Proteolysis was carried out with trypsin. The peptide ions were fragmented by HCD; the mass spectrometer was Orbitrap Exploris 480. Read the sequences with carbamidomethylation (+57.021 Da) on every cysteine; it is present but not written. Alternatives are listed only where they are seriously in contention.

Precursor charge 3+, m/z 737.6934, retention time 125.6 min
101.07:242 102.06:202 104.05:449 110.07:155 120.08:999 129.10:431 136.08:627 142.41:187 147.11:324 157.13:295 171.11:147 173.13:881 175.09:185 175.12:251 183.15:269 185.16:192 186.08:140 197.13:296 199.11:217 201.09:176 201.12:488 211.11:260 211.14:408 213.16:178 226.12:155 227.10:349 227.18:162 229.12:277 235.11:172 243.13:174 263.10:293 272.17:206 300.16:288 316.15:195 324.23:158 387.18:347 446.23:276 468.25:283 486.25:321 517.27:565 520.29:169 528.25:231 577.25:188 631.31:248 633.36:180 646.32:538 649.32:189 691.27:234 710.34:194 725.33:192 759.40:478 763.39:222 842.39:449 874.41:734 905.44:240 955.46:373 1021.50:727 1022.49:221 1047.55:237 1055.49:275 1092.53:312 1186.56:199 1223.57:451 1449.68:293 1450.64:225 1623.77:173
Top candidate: SIDAVYLPEMAFDLEAEAAR
Chance of being right: 99%
Mods: none
Molecular formula: C98H151N23O33S
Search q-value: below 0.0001
Protein: Pyrophosphate--fructose 6-phosphate 1-phosphotransferase (pfp, Q1ME18)
Taxon: Rhizobium johnstonii
Measured neutral mass: 2210.058 Da
Stretches of unproven order: S1-I2, P8-E9, E17-A19
Assignments: 175.12 (y1); 446.23 (y4); 517.27 (y5); 646.32 (y6); 759.40 (y7); 874.41 (y8); 1021.50 (y9); 1092.53 (y10); 1223.57 (y11); 1449.68 (y13); 725.33 (y13^2); 201.12 (b2); 316.15 (b3); 387.18 (b4); 486.25 (b5); 649.32 (b6); 468.25 (b5-H2O); 631.31 (b6-H2O); 173.13 (a2); 171.11 (int AV); 183.15 (int LP-CO); 199.11 (int PE-CO); 201.09 (int EA); 211.14 (int LP); 227.10 (int PE); 229.12 (int ID); 235.11 (int FD-CO); 243.13 (int LE); 263.10 (int FD); 300.16 (int IDA); 691.27 (int PEMAFD); 102.06 (imm(E)); 104.05 (imm(M)); 120.08 (imm(F)); 136.08 (imm(Y))